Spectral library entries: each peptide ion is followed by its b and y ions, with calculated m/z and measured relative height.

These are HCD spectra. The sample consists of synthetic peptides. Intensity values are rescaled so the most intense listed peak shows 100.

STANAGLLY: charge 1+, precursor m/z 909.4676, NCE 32
182.081 13 y1
189.087 32 b2
260.124 11 b3
295.165 55 y2
374.167 49 b4
445.204 100 b5
502.226 52 b6
615.310 70 b7
728.394 17 b8

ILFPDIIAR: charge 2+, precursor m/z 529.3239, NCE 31
175.119 3 y1
227.175 57 b2
246.156 2 y2
342.706 41 y6²⁺
359.240 4 y3
374.244 2 b3
416.240 25 y7²⁺
472.324 18 y4
587.351 15 y5
684.404 100 y6
831.472 60 y7
944.556 10 y8

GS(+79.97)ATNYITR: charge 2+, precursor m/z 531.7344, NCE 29
175.119 18 y1
225.027 3 b2
276.167 39 y2
384.206 3 y6²⁺
389.251 61 y3
552.314 71 y4
666.357 85 y5
767.405 100 y6
838.442 10 y7

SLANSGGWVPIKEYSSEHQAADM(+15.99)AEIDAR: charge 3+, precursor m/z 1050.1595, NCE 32
175.119 11 y1
201.123 36 b2
246.156 100 y2
272.160 17 b3
361.183 10 y3
386.203 7 b4
473.235 8 b5
474.267 8 y4
603.310 4 y5
672.304 16 y12²⁺
674.347 9 y6
773.358 9 b8
780.341 3 y14²⁺
821.382 17 y7
823.857 4 y15²⁺
872.426 22 b9
905.389 5 y16²⁺
936.409 12 y8
969.910 3 y17²⁺
971.968 8 b18²⁺
1007.446 16 y9
1033.958 15 y18²⁺
1035.998 9 b19²⁺
1071.516 15 b20²⁺
1078.483 28 y10
1090.500 4 y19²⁺
1107.035 61 b21²⁺
1139.026 71 y20²⁺
1164.548 5 b22²⁺
1188.560 18 y21²⁺
1206.542 13 y11
1281.600 7 y22²⁺
1310.111 3 y23²⁺
1338.622 10 y24²⁺
1343.601 9 y12
1439.159 4 y26²⁺
1474.678 5 y27²⁺
1559.675 4 y14
1646.708 3 y15
1805.870 4 b17

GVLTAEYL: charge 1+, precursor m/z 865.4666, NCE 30
132.102 65 y1
157.097 29 b2
270.181 82 b3
295.165 100 y2
371.229 88 b4
442.266 48 b5
571.309 56 b6
734.372 36 b7

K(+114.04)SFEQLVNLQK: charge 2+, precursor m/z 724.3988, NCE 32
147.113 40 y1
275.171 49 y2
330.177 37 b2
388.255 39 y3
477.246 29 b3
486.280 12 y8²⁺
502.298 100 y4
601.367 52 y5
606.288 26 b4
714.451 30 y6
734.347 17 b5
842.509 26 y7
847.431 23 b6
946.499 15 b7
971.552 27 y8
1060.542 13 b8
1118.620 28 y9
1173.626 4 b9
1205.652 17 y10

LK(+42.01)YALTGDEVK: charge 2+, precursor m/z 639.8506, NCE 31
147.113 4 y1
246.181 5 y2
284.197 58 b2
375.224 4 y3
447.260 11 b3
490.251 2 y4
518.297 5 b4
547.272 12 y5
583.309 6 y10²⁺
631.381 2 b5
648.320 22 y6
761.404 21 y7
832.441 41 y8
995.504 100 y9
1165.610 6 y10

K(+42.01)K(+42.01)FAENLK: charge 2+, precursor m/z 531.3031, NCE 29
147.113 27 y1
260.197 9 y2
341.218 35 b2
374.240 11 y3
446.250 3 y7²⁺
488.287 12 b3
503.282 15 y4
559.324 7 b4
574.320 24 y5
688.366 3 b5
721.388 100 y6
802.409 10 b6
891.493 23 y7
915.493 8 b7

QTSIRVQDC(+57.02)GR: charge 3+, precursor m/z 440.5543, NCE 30
175.119 6 y1
230.114 2 b2
232.140 5 y2
392.171 44 y3
445.717 50 y7²⁺
502.259 24 y8²⁺
507.198 23 y4
545.775 100 y9²⁺
573.272 3 b10²⁺
596.299 30 y10²⁺
635.257 11 y5
685.399 3 b6
734.325 11 y6

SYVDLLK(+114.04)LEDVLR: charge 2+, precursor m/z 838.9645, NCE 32
175.119 12 y1
251.103 59 b2
288.203 8 y2
350.171 9 b3
387.271 18 y3
465.198 30 b4
493.785 6 y7²⁺
502.298 19 y4
578.282 19 b5
606.869 7 y9²⁺
631.341 34 y5
664.383 6 y10²⁺
691.366 7 b6
713.917 5 y11²⁺
744.425 75 y6
795.448 1 y12²⁺
933.504 6 b7
986.563 100 y7
1046.588 2 b8
1099.647 69 y8
1212.731 27 y9
1327.758 52 y10
1426.826 16 y11